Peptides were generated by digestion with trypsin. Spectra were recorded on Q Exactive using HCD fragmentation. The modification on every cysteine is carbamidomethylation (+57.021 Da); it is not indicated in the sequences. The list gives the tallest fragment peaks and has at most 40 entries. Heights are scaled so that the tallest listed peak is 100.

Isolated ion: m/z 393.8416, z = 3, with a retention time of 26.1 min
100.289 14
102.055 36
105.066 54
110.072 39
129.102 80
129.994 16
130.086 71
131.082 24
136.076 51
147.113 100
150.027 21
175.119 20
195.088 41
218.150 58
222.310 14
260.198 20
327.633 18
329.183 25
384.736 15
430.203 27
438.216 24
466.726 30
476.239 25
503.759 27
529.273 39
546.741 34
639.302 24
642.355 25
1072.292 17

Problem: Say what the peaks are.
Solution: 147.11 y1, 218.15 y2, 476.24 y4, 639.30 y5, 438.22 y7++, 466.73 y8++, 546.74 y9++, 129.10 y1-H2O, 130.09 y1-NH3, 329.18 y3-H2O, 195.09 GH internal, 102.06 E immonium, 110.07 H immonium, 136.08 Y immonium

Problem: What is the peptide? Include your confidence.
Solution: {"SCGHVYEEAK": 0.99}